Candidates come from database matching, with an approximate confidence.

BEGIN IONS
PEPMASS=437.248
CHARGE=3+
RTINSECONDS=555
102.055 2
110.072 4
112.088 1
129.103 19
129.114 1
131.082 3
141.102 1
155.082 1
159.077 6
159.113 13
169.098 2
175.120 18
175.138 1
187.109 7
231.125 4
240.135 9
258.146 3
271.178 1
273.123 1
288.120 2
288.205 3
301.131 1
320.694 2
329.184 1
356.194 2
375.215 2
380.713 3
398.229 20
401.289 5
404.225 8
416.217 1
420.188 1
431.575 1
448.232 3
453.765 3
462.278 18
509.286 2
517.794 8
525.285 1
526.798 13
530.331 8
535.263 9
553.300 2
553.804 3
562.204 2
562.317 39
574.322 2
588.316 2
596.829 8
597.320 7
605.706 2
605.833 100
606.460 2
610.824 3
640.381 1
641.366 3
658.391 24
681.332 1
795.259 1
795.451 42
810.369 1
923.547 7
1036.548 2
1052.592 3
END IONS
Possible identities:
1. VSAEKHQELLR (confidence 0.99)
Calculated monoisotopic mass: 1308.7150 Da | Intensity explained: 85% | Backbone bonds with an ion: 10 of 10 | Protein match: Phosphoserine phosphatase (MMP0542, Q6LZT1) | Position in protein: 167-177 | Species: Methanococcus maripaludis
Peak labels: imm(E) (102.055), imm(H) (110.072), imm(R-NH3) (112.088), imm(R) (129.114), int SA-CO (131.082), int SA (159.077), a2 (159.113), b2-H2O (169.098), y1 (175.120), b2 (187.109), b3-H2O (240.135), b3 (258.146), y2-NH3 (271.178), int SAE (288.120), y2 (288.205), y5-H2O++ (320.694), int AEK (329.184), y9+++ (375.215), y6++ (398.229), y3 (401.289), y10+++ (404.225), int SAEK (416.217), p-NH3+++ (431.575), y7-NH3++ (453.765), y7++ (462.278), y8-H2O++ (517.794), y8++ (526.798), y4 (530.331), y9-NH3++ (553.804), y9++ (562.317), y10-H2O++ (596.829), y10-NH3++ (597.320), y10++ (605.833), y5-H2O (640.381), y5-NH3 (641.366), y5 (658.391), y6 (795.451), y7 (923.547), y8 (1052.592)

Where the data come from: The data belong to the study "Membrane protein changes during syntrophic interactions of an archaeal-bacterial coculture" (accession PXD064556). Species listed for the study: Nitratidesulfovibrio vulgaris str. Hildenborough and Methanococcus maripaludis S2. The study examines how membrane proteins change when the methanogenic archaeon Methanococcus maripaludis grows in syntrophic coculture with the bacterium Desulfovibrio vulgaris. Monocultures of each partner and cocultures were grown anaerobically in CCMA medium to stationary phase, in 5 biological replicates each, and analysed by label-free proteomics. Recorded for this sample: material: whole cells; medium: CCMA medium, anaerobic, 37 °C; time: stationary phase. The proteins had been digested by trypsin. Mass spectrometer Orbitrap Exploris 480, fragmentation HCD.